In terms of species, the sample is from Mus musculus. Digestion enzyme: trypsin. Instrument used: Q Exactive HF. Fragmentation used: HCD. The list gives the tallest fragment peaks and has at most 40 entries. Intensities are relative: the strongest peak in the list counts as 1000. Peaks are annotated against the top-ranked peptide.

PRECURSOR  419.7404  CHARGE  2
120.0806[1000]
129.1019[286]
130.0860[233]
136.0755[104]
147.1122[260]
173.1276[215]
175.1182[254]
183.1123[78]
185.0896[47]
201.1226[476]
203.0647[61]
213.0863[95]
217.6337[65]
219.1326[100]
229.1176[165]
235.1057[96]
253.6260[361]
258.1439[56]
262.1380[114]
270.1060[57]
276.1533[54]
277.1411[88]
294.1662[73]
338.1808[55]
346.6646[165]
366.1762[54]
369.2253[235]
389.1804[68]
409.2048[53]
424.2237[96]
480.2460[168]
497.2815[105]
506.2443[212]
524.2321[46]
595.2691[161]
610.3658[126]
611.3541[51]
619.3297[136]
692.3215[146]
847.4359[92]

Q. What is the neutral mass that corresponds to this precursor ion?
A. 837.466 Da, where the mass equals 2 times (m/z − 1.00728).

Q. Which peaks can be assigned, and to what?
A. 201.1226 [a2+]; 175.1182 [y1+]; 369.2253 [y3+]; 229.1176 [b2+]; 610.3658 [y5+]; 497.2815 [y4+]

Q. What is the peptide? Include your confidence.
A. DLLQPPR
Est. probability: 95%
Next best: n/a

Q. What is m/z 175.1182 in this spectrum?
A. The ion y1+ gives the peak at m/z 175.1182; it corresponds to the last residue (R), charge 1+.